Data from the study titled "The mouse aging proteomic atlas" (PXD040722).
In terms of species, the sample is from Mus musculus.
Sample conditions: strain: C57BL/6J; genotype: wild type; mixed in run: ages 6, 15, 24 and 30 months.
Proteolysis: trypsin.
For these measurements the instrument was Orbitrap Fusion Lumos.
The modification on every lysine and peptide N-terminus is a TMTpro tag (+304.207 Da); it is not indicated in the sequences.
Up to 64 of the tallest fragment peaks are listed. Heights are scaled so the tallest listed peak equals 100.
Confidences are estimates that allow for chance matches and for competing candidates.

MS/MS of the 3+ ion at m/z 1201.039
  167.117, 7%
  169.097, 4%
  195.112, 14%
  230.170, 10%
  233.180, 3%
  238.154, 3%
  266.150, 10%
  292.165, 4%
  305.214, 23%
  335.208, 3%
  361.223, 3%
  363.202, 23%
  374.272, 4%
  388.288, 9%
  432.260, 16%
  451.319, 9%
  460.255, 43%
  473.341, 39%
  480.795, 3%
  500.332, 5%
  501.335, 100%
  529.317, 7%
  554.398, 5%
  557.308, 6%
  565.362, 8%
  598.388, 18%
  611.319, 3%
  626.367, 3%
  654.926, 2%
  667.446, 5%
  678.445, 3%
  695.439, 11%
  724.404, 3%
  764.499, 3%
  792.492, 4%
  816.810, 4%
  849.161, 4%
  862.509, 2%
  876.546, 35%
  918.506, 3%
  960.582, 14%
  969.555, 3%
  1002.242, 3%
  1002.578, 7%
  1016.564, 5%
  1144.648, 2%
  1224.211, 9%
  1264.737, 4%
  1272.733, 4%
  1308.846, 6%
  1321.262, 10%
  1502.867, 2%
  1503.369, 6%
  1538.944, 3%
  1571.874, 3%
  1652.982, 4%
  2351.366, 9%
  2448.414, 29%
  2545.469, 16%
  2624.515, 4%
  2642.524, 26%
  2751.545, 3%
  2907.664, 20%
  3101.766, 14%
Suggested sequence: PVPPPPAPPPPPTFALANTEKPTLNK
Posterior probability: 99%
Modified residues: only the fixed ones
Molecular formula: C151[13C]21H273N33[15N]6O43
Bond coverage: 15 of 25
From protein: WAS/WASL-interacting protein family member 1 (Wipf1, Q8K1I7)
Position in protein: 2-27
Precursor neutral mass: 3600.095 Da
Assigned peaks: 167.117 int(PP-CO); 169.097 int(PA); 195.112 int(PP); 266.150 int(PPA); 292.165 int(PPP); 305.214 cleaved tag; 363.202 int(PPPA); 374.272 a_1+; 451.319 y_1+; 460.255 int(PPPPA); 473.341 a_2+; 501.335 b_2+; 557.308 int(PPPPAP); 565.362 y_2+; 598.388 b_3+; 611.319 int(PPPTFA); 654.926 y_6++; 667.446 a_4+; 678.445 y_3+; 695.439 b_4+; 764.499 a_5+; 792.492 b_5+; 862.509 y_10++; 876.546 y_5+; 960.582 b_7+; 1224.211 y_17++; 1272.733 y_18++; 1308.846 y_6+; 1321.262 y_19++; 1538.944 y_8+; 1652.982 y_9+